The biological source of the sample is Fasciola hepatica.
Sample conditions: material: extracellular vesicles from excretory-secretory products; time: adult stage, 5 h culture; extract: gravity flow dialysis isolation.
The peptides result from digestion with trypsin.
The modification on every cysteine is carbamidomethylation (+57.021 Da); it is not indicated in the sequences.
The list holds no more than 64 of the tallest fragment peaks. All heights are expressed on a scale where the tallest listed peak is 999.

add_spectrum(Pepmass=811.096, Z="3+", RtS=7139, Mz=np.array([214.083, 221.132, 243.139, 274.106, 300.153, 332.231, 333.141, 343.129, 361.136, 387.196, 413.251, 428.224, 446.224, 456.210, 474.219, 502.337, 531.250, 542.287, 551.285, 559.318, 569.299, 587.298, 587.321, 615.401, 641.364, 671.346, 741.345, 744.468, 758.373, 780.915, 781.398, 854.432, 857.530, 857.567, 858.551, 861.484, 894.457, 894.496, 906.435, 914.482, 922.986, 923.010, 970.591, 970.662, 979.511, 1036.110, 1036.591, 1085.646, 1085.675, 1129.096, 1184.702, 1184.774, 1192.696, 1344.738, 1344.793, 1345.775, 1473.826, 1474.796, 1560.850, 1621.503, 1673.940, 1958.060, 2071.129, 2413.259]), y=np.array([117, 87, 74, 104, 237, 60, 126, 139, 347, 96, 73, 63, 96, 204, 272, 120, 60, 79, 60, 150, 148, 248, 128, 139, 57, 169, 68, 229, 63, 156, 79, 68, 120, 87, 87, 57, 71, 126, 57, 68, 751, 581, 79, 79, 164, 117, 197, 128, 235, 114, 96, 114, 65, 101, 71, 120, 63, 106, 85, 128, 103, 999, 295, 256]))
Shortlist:
  SSGELIGNLSECVDIIELGIGKK | very high
Modifications: only the fixed ones
Chemical formula: C104H179N27O37S
Theoretical neutral mass: 2430.2676 Da
Share of listed intensity explained: 59%
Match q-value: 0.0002
Species: Fasciola hepatica
Precursor neutral mass: 2430.266 Da
Order not fixed by the main ion series: G3-E4, D14-I15, E17-L18, G19-I20, G21-K23
Annotated peaks: 1958.060 [y18], 922.986 [y17++], 361.136 [b4], 2071.129 [y19], 474.219 [b5], 587.298 [b6], 300.153 [int. GEL], 744.468 [y7], 456.210 [b5-H2O], 780.915 [y14++], 569.299 [b6-H2O], 343.129 [b4-H2O], 1085.646 [y10], 333.141 [a4], 894.496 [y16++], 502.337 [y5], 857.530 [y8], 214.083 [b3-H2O], 1129.096 [y21++], 274.106 [int. SGE], 1673.940 [y15], 1344.738 [y12], 1184.702 [y11], 446.224 [a5], 1560.850 [y14], 741.345 [b8-NH3], 854.432 [b9-NH3], 914.482 [y17-NH3++], 758.373 [b8], 1473.826 [y13], 332.231 [y3]